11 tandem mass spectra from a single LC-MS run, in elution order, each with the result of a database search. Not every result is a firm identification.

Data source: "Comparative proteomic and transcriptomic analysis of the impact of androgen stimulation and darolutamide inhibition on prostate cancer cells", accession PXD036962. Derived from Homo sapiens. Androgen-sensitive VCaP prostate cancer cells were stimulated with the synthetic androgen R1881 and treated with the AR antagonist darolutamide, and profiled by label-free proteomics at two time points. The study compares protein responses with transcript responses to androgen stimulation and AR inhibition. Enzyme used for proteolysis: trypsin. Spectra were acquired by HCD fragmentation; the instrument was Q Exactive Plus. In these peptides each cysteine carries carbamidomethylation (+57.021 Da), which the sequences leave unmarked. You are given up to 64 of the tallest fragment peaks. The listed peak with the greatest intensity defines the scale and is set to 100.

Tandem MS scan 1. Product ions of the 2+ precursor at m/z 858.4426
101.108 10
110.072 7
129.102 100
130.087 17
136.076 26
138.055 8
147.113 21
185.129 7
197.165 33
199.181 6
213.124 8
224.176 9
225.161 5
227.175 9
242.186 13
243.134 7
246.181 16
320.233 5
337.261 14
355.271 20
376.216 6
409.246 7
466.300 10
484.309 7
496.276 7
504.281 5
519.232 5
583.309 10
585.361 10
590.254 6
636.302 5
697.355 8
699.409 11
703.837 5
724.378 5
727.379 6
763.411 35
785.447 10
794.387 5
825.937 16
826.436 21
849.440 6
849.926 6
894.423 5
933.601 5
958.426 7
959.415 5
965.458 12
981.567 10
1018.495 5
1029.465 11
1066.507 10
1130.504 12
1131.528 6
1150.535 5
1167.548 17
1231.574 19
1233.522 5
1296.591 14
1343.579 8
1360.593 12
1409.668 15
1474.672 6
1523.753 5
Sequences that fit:
#1 KLIETTANM[Oxidation]NSSYVK selected as M+1 (confident, 99%)
Matched intensity: 56%; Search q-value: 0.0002; Organism: Homo sapiens; Observed mass: 1714.871 Da (M+1 peak)
What each peak is:
129.102	y1-H2O
136.076	immonium Y
147.113	y1
826.436	precursor-CH4SO++ isotope
355.271	b3
1231.574	y11
130.087	y1-NH3
246.181	y2
825.937	precursor-CH4SO++
337.261	b3-H2O
242.186	b2
1130.504	y10
1360.593	y12
1029.465	y9
101.108	a1
466.300	b4-H2O
583.309	y5
585.361	b5
224.176	b2-H2O
1343.579	y12-NH3
697.355	y6
958.426	y8
409.246	y3
484.309	b4
496.276	y4
225.161	b2-NH3

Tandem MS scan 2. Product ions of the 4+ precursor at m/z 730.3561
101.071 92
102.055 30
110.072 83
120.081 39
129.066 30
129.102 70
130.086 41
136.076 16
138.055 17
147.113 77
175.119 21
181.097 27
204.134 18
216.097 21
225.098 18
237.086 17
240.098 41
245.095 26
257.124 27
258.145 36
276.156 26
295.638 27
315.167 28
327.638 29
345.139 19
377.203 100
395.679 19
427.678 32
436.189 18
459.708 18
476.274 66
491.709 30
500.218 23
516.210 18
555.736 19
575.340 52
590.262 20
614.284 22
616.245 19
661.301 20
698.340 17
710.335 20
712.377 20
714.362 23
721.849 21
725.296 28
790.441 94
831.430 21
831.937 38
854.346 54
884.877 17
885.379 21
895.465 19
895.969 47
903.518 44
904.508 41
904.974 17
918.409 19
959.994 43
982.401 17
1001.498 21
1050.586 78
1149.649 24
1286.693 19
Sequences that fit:
#1 M[Oxidation]PSHQGAEQQQQQHHVFISQVVTEK selected as M+1 (doubtful, 30%)
#2 M[Oxidation]PSHQGAEQQQQ[Deamidated]QHHVFISQVVTEK (doubtful, 20%)
#3 M[Oxidation]PSHQGAEQQQQQ[Deamidated]HHVFISQVVTEK (doubtful, 20%)
#4 M[Oxidation]PSHQGAEQQQ[Deamidated]QQHHVFISQVVTEK (doubtful, 20%)
Organism: Homo sapiens; Observed mass: 2917.395 Da (M+1 peak)
What each peak is (best match):
377.203	y3
790.441	y7
101.071	immonium Q
110.072	immonium H
1050.586	y9
147.113	y1
129.102	y1-H2O
476.274	y4
854.346	b8
575.340	y5
895.969	y15-NH3++
903.518	y8
959.994	y16-NH3++
130.086	y1-NH3
120.081	immonium F
831.937	y14-NH3++
258.145	y2-H2O
427.678	b8++
129.066	GA internal
491.709	b9++
102.055	immonium E
327.638	b6++
315.167	SQV internal
725.296	b7
181.097	b2-CH4SO
257.124	QQ internal
276.156	y2
245.095	b2
1149.649	y10
885.379	b15++ isotope
831.430	y14-H2O++
216.097	SQ internal
590.262	b15+++
712.377	y12++
661.301	b7-CH4SO
555.736	b10++
895.465	y15-H2O++
1286.693	y11
918.409	b9-CH4SO
225.098	SH internal
982.401	b9
884.877	b15++

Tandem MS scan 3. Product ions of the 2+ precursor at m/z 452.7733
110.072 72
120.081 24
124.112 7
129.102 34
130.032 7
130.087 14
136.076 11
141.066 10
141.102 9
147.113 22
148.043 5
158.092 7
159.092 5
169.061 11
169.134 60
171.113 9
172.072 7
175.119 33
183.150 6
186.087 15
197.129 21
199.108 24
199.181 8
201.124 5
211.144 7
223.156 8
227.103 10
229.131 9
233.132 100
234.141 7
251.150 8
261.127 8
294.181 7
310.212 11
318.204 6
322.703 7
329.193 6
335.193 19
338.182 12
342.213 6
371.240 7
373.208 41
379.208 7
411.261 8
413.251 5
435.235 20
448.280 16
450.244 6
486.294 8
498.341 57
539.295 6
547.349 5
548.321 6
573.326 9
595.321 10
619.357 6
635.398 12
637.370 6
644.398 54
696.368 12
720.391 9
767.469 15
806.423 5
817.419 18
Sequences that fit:
#1 [Formyl]-VAAHPILR (leaning, 80%)
Observed mass: 903.532 Da
What each peak is:
110.072	immonium H
498.341	y4
175.119	y1
199.108	b2
635.398	y5
171.113	a2
158.092	y1-NH3
318.204	y5++

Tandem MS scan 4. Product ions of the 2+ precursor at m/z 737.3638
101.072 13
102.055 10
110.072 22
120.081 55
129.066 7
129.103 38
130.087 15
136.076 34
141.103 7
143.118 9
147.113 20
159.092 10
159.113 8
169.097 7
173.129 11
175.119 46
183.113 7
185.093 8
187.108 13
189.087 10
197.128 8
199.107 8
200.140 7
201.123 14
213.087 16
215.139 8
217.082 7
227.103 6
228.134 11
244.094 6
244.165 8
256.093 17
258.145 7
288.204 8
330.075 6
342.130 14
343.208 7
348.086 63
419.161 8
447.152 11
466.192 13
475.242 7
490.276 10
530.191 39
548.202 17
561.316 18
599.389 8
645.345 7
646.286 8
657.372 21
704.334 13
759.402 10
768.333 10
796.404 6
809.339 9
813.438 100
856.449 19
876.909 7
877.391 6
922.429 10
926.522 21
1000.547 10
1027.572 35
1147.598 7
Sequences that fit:
#1 [Formyl]-GDM[Oxidation]VTLPAGIYHR (fairly confident, 85%)
Precursor mass error: +3.3 ppm; Matched intensity: 50%; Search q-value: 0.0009; Organism: Homo sapiens; Observed mass: 1472.713 Da
What each peak is:
813.438	y7
348.086	b3
175.119	y1
530.191	b5-H2O
1027.572	y9
136.076	immonium Y
110.072	immonium H
926.522	y8
548.202	b5
201.123	VT internal
101.072	AG-CO internal
173.129	VT-CO internal
447.152	b4
419.161	a4
215.139	TL internal
197.128	TL-H2O internal
183.113	VT-H2O internal
169.097	PA internal
129.066	AG internal
141.103	PA-CO internal
645.345	y5
475.242	y3
330.075	b3-H2O
796.404	y7-NH3

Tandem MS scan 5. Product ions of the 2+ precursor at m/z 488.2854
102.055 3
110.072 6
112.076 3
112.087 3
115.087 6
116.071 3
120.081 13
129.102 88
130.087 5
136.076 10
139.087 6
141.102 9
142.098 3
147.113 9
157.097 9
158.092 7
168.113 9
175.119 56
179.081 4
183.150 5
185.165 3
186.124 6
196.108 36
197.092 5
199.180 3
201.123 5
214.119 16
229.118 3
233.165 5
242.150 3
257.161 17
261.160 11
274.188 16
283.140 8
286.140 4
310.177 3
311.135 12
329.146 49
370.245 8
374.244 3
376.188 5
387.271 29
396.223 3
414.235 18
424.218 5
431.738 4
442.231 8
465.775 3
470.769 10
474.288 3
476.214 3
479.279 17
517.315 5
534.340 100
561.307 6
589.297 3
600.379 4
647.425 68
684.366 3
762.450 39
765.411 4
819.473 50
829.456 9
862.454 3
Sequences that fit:
#1 [Formyl]-KGDIFLVR (fairly confident, 90%)
Precursor mass error: +1.4 ppm; Matched intensity: 83%; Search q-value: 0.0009; Organism: Homo sapiens; Observed mass: 974.556 Da
What each peak is:
534.340	y4
129.102	a1
647.425	y5
175.119	y1
819.473	y7
329.146	b3
762.450	y6
196.108	b2-H2O
387.271	y3
414.235	a4
257.161	y2-NH3
479.279	precursor-H2O++
274.188	y2
214.119	b2
120.081	immonium F
311.135	b3-H2O
261.160	IF internal
157.097	b1
442.231	b4
370.245	y3-NH3
158.092	y1-NH3
186.124	a2
561.307	a5
197.092	b2-NH3
424.218	b4-H2O
517.315	y4-NH3
233.165	IF-CO internal
376.188	DIF internal
201.123	DI-CO internal
286.140	GDI internal
589.297	b5
112.087	immonium R-NH3
374.244	IFL internal
229.118	DI internal
684.366	b6-H2O

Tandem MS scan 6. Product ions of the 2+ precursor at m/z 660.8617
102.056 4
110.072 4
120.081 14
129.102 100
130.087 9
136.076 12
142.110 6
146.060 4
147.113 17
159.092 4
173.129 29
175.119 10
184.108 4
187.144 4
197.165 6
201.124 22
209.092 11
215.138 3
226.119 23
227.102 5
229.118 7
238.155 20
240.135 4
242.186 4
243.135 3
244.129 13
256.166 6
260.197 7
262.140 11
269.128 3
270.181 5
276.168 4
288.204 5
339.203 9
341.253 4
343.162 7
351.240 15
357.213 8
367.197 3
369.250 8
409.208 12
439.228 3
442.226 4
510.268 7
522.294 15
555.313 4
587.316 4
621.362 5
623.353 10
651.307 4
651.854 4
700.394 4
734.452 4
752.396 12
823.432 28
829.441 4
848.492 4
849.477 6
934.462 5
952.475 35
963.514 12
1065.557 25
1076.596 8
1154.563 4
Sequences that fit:
#1 [Formyl]-VKLEAEIATYR (fairly confident, 85%)
Precursor mass error: +0.3 ppm; Matched intensity: 32%; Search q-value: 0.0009; Organism: Homo sapiens; Observed mass: 1319.709 Da
What each peak is:
952.475	y8
823.432	y7
1065.557	y9
238.155	b2-H2O
351.240	b3-H2O
752.396	y6
136.076	immonium Y
175.119	y1
623.353	y5
369.250	b3
510.268	y4
256.166	b2
934.462	y8-H2O
102.056	immonium E
341.253	a3
651.854	precursor-H2O++
439.228	y3

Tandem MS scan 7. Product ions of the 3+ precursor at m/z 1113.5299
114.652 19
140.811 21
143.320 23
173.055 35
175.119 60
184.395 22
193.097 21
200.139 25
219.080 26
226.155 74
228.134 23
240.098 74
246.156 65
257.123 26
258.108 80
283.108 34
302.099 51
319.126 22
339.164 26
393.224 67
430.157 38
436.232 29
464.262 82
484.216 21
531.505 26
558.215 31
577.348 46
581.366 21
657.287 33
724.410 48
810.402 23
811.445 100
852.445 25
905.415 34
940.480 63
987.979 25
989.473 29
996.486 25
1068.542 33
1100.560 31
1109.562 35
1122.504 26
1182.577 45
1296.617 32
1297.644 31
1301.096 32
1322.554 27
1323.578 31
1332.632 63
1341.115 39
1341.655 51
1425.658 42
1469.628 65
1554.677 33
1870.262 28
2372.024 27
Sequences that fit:
#1 GDEQQVESM[Oxidation]TPKPVLQEENNQESFIAFAR selected as M+1 (tentative, 50%)
#2 GDEQQVESM[Oxidation]TPKPVLQ[Deamidated]EENNQESFIAFAR (tentative, 45%)
The 1 Da shift has two readings: isotope or deamidation.
Organism: Homo sapiens; Observed mass: 3337.568 Da (M+1 peak)
What each peak is (best match):
811.445	y7
464.262	y4
258.108	EQ internal
240.098	EQ-H2O internal
226.155	PK internal
393.224	y3
246.156	y2
1332.632	y23-NH3++
940.480	y8
175.119	y1
302.099	b3
724.410	y6
577.348	y5
1182.577	y10
1425.658	y12
430.157	b4
173.055	b2
1068.542	y9
657.287	b6
1296.617	y11
1100.560	y19-NH3++
558.215	b5
257.123	QQ internal
200.139	QV-CO internal
996.486	y17++
987.979	y17-NH3++
228.134	QV internal

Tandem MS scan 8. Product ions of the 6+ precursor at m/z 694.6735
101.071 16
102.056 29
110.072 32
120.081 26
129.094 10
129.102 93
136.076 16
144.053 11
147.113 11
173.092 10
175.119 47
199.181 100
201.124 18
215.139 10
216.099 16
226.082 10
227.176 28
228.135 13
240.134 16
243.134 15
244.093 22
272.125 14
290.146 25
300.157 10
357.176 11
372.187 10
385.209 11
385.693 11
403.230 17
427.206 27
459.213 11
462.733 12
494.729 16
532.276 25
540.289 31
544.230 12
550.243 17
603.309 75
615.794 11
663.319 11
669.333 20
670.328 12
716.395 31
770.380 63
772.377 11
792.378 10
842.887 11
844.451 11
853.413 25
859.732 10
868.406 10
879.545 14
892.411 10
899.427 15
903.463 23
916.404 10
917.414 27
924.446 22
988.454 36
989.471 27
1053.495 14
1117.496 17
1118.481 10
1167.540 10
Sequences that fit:
#1 ILNEKPTTDEPEKAVEDINEHITDAQLEAM[Oxidation]TELHDR selected as M+2 (leaning, 65%)
#2 ILN[Deamidated]EKPTTDEPEKAVEDINEHITDAQLEAM[Oxidation]TELHDR selected as M+1 (doubtful, 10%)
#3 ILNEKPTTDEPEKAVEDIN[Deamidated]EHITDAQLEAM[Oxidation]TELHDR selected as M+1 (doubtful, 10%)
The 1 Da shift has two readings: isotope or deamidation.
Organism: Homo sapiens; Observed mass: 4161.997 Da (M+2 peak)
What each peak is (best match):
199.181	a2
770.380	y6
175.119	y1
988.454	y8
110.072	immonium H
540.289	y4
102.056	immonium E
227.176	b2
427.206	y3
917.414	y7
853.413	y7-CH4SO
290.146	y2
669.333	y5
550.243	y9-H2O++
1117.496	y9
494.729	y8++
101.071	immonium Q
1053.495	y9-CH4SO
462.733	y8-CH4SO++
357.176	LNE internal
459.213	y7++
615.794	y10++
385.693	y6++
300.157	PTT internal
372.187	NEK internal

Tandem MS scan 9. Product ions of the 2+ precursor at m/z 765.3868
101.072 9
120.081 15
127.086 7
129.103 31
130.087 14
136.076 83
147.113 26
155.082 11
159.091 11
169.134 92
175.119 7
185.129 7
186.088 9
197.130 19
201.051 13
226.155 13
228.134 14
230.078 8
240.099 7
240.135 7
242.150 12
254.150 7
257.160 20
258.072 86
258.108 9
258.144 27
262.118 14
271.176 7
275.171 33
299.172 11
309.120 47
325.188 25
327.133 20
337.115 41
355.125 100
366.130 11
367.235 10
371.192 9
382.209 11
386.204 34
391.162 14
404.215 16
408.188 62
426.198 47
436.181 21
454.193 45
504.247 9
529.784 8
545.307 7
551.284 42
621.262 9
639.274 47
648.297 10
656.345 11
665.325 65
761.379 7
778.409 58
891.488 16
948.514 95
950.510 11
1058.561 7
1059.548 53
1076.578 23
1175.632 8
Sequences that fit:
#1 [Formyl]-GDGPVQGIINFEQK (fairly confident, 90%)
Precursor mass error: +4.5 ppm; Matched intensity: 81%; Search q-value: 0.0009; Organism: Homo sapiens; Observed mass: 1528.759 Da
What each peak is:
355.125	b4
948.514	y8
169.134	PV-CO internal
258.072	b3
665.325	y5
778.409	y6
1059.548	y9-NH3
426.198	a5
639.274	b7
454.193	b5
551.284	y4
337.115	b4-H2O
386.204	y3-H2O
275.171	y2
129.103	y1-H2O
258.144	y2-NH3
147.113	y1
325.188	PVQ internal
1076.578	y9
436.181	b5-H2O
327.133	a4
257.160	y2-H2O
197.130	PV internal
891.488	y7
404.215	y3
120.081	immonium F
130.087	y1-NH3
228.134	VQ internal
262.118	NF internal
391.162	NFE internal
201.051	b2
155.082	GP internal
382.209	GPVQ internal
299.172	QGI internal
648.297	y5-NH3
101.072	immonium Q
258.108	EQ internal
186.088	QG internal
504.247	INFE internal
621.262	b7-H2O
1175.632	y10
529.784	y9-H2O++
230.078	a3
254.150	GPV internal
240.099	EQ-H2O internal
127.086	GP-CO internal
761.379	y6-NH3
1058.561	y9-H2O

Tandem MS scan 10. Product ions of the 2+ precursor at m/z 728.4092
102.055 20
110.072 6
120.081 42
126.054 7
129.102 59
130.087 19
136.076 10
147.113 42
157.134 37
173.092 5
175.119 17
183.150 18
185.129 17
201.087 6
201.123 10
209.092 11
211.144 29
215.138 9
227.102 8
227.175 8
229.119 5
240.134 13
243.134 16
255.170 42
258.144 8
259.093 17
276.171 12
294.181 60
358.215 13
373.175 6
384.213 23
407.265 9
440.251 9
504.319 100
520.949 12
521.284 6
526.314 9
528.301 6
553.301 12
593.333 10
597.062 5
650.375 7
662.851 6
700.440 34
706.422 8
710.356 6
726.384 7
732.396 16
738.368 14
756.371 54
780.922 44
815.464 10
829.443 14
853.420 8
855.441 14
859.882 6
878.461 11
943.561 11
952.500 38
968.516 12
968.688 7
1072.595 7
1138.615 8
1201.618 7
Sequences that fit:
#1 [Formyl]-LLEEKDPVPLFK (fairly confident, 90%)
Precursor mass error: +1.2 ppm; Matched intensity: 66%; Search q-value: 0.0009; Organism: Homo sapiens; Observed mass: 1454.804 Da
What each peak is:
504.319	y4
294.181	y2
129.102	y1-H2O
756.371	b6
120.081	immonium F
255.170	b2
147.113	y1
952.500	b8
700.440	y6
211.144	PL internal
384.213	b3
102.055	immonium E
130.087	y1-NH3
183.150	PL-CO internal
259.093	EE internal
243.134	LE internal
738.368	b6-H2O
358.215	PLF internal
240.134	EK-H2O internal
276.171	y2-H2O
943.561	y8
815.464	y7
440.251	KDPV internal
407.265	y3
215.138	LE-CO internal
227.175	a2
258.144	EK internal
1072.595	y9
373.175	EKD internal

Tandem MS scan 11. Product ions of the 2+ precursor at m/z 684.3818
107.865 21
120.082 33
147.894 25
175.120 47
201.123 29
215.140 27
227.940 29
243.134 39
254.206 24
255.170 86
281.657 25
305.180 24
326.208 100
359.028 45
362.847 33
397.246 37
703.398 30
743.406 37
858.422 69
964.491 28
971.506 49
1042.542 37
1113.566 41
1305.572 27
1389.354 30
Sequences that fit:
#1 [Formyl]-LLAAIDDIDRPK (doubtful, 35%)
Observed mass: 1366.749 Da
What each peak is:
326.208	b3
255.170	b2
858.422	y7
971.506	y8
1042.542	y9
743.406	y6
397.246	b4